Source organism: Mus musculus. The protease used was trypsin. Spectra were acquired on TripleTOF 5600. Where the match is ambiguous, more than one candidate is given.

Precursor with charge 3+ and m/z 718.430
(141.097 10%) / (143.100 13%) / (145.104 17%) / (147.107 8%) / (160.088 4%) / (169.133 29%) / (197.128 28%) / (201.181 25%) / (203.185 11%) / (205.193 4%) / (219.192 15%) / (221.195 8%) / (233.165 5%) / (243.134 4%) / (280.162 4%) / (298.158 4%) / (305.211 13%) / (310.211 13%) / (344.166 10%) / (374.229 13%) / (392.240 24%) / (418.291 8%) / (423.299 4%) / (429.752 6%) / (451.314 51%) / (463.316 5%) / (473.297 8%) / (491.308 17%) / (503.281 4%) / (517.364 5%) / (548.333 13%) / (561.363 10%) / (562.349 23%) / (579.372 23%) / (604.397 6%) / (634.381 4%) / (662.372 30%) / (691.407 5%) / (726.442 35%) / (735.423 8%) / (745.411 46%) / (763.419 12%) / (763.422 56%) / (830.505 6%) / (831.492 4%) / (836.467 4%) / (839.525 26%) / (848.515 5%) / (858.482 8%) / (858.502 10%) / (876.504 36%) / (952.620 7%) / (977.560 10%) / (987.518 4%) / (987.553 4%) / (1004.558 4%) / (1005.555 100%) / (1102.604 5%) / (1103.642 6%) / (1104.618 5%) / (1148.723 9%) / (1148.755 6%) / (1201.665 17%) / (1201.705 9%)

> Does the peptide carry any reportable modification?
Yes, the peptide is modified: an iTRAQ 8-plex tag on the N-terminus and an iTRAQ 8-plex tag on K14.

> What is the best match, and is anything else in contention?
1. [iTRAQ8plex]-SVGNTIEPVILFQK[iTRAQ8plex] - 0.99

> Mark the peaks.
{"b7": 1005.555, "b5": 763.422, "y1": 451.314, "b5-H2O": 745.411, "b6": 876.504, "y3": 726.442, "b4": 662.372, "int PV-CO": 169.133, "int PV": 197.128, "y4": 839.525, "b1": 392.240, "y2": 579.372, "y2-NH3": 562.349, "b9": 1201.665, "b2": 491.308, "int PVI": 310.211, "cleaved tag": 305.211, "b3": 548.333, "b6-H2O": 858.502, "y2-H2O": 561.363, "y7": 1148.723, "b2-H2O": 473.297, "a5": 735.423, "y5": 952.620, "a6": 848.515, "a2": 463.316, "b8": 1102.604, "b7-H2O": 987.518, "int IE": 243.134, "a4": 634.381}

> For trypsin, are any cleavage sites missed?
No.